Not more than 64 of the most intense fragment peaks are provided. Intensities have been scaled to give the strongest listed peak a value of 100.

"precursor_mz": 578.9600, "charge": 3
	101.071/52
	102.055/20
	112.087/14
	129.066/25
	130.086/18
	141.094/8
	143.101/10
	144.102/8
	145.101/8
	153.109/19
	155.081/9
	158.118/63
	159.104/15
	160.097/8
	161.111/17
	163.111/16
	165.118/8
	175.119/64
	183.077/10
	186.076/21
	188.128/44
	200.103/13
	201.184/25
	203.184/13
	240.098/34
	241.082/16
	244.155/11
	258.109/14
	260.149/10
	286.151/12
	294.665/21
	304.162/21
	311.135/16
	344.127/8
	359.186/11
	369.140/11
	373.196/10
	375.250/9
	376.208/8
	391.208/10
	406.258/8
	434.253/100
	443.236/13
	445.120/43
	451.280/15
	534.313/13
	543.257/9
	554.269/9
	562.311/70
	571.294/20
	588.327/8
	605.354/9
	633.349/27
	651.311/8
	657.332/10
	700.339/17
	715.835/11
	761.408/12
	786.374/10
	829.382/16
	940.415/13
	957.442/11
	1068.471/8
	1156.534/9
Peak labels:
ion	m/z
y1 +R	175.119
y2 +E	304.162
y4 +QR	588.327
y4^2	294.665
y5^2 +E	359.186
y10^2	651.311
b1 +(itraq8)-E	434.253
b2 +Q	562.311
b3 +A	633.349
b4 +Q	761.408
y2-18	286.151
y3-17	443.236
y4-17	571.294
y5-17	700.339
y6-17	829.382
y7-17	957.442
y8-17^2	543.257
y9-17	1156.534
a1	406.258
a2	534.313
a3	605.354
Q immonium	101.071
E immonium	102.055
R-17 immonium	112.087
Sequence: (itraq8)-EQAQQEEQRER, probability 0.99
Calculated monoisotopic mass: 1733.8599 Da | Intensity explained: 47% | Cleavages seen: 8 of 10 | Neutral mass: 1733.858 Da | Order not fixed by the main ion series: Q5-E6, Q8-R9

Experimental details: The biological material was derived from Rattus rattus. Conditions of this sample: material: INS-1E insulinoma cells; strain: INS-1E. The sample was digested using trypsin. For these measurements the instrument was LTQ Orbitrap Velos and fragmentation was done by HCD.